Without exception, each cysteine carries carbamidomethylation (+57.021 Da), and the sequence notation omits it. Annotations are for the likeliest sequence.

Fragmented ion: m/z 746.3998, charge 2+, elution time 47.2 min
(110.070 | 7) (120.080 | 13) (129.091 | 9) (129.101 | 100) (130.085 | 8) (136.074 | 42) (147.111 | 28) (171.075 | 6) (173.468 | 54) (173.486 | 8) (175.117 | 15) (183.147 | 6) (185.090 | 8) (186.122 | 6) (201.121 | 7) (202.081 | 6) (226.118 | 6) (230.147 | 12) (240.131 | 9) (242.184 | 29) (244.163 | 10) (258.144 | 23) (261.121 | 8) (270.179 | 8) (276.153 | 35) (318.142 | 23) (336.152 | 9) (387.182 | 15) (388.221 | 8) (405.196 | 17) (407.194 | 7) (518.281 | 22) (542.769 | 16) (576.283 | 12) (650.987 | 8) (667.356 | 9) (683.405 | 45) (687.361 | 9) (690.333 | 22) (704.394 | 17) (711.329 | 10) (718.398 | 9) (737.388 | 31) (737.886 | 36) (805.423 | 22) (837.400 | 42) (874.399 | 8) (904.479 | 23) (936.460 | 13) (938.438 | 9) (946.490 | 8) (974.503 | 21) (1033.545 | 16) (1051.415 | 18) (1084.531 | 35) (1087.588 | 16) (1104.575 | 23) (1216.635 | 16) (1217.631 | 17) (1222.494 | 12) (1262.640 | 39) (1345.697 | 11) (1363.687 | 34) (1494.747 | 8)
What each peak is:
y1-H2O	129.101
y1-NH3	130.085
y1	147.111
b2	230.147
y2-H2O	258.144
y2	276.153
y3-H2O	387.182
b4	388.221
y3	405.196
y4	518.281
b7	687.361
y6	718.398
precursor-H2O²⁺	737.388
precursor-NH3²⁺	737.886
y7	805.423
y8	904.479
b10	974.503
y9	1033.545
b11	1087.588
y10	1104.575
b12	1216.635
b12 M+1	1217.631
y12	1262.640
b13	1345.697
y13	1363.687
First choice: KTGTAEVSSILEEK, 99%
Monoisotopic mass: 1490.7828 Da
Error: +1.5 ppm
Share of listed intensity explained: 50%
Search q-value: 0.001
Neutral mass: 1490.785 Da
Cleavage: one end was not made by the enzyme
Residues the ladder does not order: G3-T4, S9-I10

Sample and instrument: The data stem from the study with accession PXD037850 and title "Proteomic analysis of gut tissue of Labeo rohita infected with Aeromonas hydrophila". Species: Labeo rohita. Sample conditions: material: intestine tissue; treatment: vehicle (PBS injection); time: 48 hours post infection. Protein cleavage by trypsin. MS/MS on Orbitrap Fusion, fragmentation by HCD.